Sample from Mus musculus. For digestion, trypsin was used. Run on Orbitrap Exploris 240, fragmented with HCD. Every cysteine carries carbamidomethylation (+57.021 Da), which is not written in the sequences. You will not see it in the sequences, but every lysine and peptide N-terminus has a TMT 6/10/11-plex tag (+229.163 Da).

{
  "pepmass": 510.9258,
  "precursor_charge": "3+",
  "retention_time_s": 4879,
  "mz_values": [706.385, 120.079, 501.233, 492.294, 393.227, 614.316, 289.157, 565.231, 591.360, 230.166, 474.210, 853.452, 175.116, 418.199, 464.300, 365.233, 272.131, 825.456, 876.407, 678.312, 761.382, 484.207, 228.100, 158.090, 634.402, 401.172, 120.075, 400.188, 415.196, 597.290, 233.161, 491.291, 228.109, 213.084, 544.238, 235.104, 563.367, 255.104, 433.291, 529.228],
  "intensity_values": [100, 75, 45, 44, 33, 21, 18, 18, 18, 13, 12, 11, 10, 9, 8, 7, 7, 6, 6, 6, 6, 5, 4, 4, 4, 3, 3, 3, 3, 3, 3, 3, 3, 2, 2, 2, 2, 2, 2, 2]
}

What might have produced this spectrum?
YVVDFLM[+15.9949]ENR [99%]

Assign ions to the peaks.
- 175.116: y1
- 289.157: y2
- 418.199: y3
- 565.231: y4
- 678.312: y5
- 393.227: b1
- 492.294: b2
- 591.360: b3
- 706.385: b4
- 853.452: b5
- 158.090: y1-NH3
- 272.131: y2-NH3
- 400.188: y3-H2O
- 401.172: y3-NH3
- 501.233: y4-CH4SO
- 614.316: y5-CH4SO
- 761.382: y6-CH4SO
- 876.407: y7-CH4SO
- 365.233: a1
- 464.300: a2
- 563.367: a3
- 825.456: a5
- 120.079: immonium F
- 230.166: cleaved tag

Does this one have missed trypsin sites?
There are none.